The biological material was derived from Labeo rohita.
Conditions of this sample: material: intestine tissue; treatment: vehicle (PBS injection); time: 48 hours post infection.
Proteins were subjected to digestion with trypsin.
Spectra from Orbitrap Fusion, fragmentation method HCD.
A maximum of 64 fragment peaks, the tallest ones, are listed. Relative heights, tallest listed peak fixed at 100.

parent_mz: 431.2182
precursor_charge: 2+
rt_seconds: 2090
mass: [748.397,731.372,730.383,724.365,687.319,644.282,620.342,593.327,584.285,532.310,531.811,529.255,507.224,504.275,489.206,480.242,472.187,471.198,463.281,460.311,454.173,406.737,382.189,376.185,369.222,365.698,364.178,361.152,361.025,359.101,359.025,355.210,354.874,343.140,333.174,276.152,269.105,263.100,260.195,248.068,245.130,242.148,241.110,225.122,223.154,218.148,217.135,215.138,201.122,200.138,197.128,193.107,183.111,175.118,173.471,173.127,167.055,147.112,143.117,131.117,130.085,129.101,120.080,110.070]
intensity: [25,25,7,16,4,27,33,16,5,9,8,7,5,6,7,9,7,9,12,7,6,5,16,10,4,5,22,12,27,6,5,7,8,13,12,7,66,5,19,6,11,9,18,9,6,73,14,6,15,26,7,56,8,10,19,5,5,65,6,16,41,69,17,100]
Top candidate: HMLFDAK (confidence 99%)
Mods: none; Molecular formula: C39H60N10O10S; Monoisotopic mass: 860.4215 Da; Mass error: +0.4 ppm; Matched intensity: 59%; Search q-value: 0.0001
Assigned peaks:
- y1+ +K, 147.112
- y2+ +A, 218.148
- y3+ +D, 333.174
- y4+ +F, 480.242
- y5+ +L, 593.327
- y6+ +M, 724.365
- b2+ +HM, 269.105
- b3+ +L, 382.189
- b4+ +F, 529.255
- b5+ +D, 644.282
- y1-H2O+, 129.101
- y1-NH3+, 130.085
- y2-H2O+, 200.138
- y2-NH3+, 201.122
- b3-H2O+, 364.178
- a2+, 241.110
- int. ML-CO, 217.135
- int. ML, 245.130
- int. FD, 263.100
- int. LFD, 376.185
- int. MLFD, 507.224
- immonium H, 110.070
- immonium F, 120.080